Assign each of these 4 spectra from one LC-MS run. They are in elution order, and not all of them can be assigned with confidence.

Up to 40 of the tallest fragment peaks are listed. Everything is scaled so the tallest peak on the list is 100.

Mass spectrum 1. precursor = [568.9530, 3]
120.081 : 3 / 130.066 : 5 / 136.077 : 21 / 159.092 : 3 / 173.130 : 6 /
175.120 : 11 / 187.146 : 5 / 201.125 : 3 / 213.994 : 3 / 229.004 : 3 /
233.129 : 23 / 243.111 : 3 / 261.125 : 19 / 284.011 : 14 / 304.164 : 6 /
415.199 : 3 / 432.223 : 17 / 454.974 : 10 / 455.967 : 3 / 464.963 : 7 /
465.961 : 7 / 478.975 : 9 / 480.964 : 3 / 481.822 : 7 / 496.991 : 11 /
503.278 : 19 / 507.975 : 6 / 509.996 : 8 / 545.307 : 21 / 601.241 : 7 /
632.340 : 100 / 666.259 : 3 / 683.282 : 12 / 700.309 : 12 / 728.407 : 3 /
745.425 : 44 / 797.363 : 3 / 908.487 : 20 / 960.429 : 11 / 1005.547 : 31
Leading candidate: GN[+0.9840]NQWVPYISLQER (confidence 50%) / GNN[+0.9840]QWVPYISLQER (confidence 35%) / GNNQ[+0.9840]WVPYISLQER (confidence 15%)
What each peak is for the first candidate:
136.077	Y immonium
159.092	W immonium
173.130	int. IS-CO
175.120	y1
201.125	int. IS
233.129	int. PY-CO
243.111	int. NQ
261.125	int. PY
304.164	y2
415.199	y3-NH3
432.223	y3
503.278	y8^2
545.307	y4
601.241	b5
632.340	y5
683.282	b6-NH3
700.309	b6
745.425	y6
797.363	b7
908.487	y7
960.429	b8
1005.547	y8

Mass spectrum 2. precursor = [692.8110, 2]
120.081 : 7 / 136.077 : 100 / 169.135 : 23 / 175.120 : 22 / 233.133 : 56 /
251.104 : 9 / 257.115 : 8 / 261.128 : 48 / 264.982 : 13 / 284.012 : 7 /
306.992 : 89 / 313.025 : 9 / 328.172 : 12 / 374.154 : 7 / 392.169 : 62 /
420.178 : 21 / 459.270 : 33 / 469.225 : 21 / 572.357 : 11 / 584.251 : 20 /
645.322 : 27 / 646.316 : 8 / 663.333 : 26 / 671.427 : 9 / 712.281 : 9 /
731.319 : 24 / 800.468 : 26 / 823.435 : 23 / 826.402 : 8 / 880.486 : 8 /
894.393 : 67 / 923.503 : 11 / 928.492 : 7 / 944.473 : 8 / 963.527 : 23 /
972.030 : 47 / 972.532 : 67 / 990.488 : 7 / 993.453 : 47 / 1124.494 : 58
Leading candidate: M[+15.9949]LMVYFDYMR (confidence 99%)
Chemical formula: C63H93N13O16S3
What each peak is:
120.081	F immonium
136.077	Y immonium
175.120	y1
233.133	a2
261.128	b2
328.172	b3-CH4SO
374.154	b3-H2O
392.169	b3
469.225	y3
584.251	y4
731.319	y5
894.393	y6
993.453	y7
1124.494	y8

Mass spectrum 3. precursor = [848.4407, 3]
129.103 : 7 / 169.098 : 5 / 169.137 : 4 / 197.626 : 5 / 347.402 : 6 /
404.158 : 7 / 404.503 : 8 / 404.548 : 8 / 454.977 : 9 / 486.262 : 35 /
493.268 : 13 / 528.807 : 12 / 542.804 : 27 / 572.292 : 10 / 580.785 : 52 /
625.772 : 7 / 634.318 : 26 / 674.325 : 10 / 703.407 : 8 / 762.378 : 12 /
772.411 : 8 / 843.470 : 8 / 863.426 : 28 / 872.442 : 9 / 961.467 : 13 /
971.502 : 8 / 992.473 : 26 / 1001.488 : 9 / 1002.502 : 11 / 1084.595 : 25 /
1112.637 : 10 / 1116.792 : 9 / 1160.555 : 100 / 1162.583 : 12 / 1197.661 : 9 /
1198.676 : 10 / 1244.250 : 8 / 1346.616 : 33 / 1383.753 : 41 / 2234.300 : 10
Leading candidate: VSGMQRLAQLLGEPAETQGTTEAR (confidence 90%)
Chemical formula: C105H179N33O38S
What each peak is:
169.098	b2-H2O
404.158	int. SGMQ
486.262	b9^2
542.804	b10^2
580.785	y11^2
634.318	y6
762.378	y7
772.411	b7
863.426	y8
971.502	b9
992.473	y9
1084.595	b10
1160.555	y11
1197.661	b11
1346.616	y13
1383.753	b13

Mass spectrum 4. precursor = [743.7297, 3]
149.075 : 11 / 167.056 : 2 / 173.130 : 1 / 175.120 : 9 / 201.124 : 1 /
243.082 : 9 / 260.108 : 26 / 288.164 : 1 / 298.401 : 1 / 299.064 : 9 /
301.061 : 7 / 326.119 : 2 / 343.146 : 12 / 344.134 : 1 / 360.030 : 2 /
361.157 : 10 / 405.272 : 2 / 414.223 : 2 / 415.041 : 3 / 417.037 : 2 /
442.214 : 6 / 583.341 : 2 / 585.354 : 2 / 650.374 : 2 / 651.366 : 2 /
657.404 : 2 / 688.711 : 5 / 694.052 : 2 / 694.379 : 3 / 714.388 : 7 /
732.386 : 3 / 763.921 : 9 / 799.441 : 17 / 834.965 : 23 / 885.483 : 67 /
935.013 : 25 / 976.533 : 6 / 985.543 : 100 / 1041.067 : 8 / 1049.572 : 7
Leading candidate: MQTVTAAVEELLVAAQRQDR (confidence 90%)
Chemical formula: C93H161N29O32S
What each peak is:
173.130	int. TV-CO
175.120	y1
201.124	int. TV
243.082	b2-NH3
260.108	b2
343.146	b3-H2O
361.157	b3
442.214	b4-H2O
714.388	y12^2
763.921	y13^2
799.441	y14^2
834.965	y15^2
885.483	y16^2
935.013	y17^2
976.533	y18-H2O^2
985.543	y18^2
1041.067	y19-NH3^2
1049.572	y19^2

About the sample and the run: organism=Homo sapiens. The peptides result from digestion with trypsin. Ion dissociation was performed by HCD.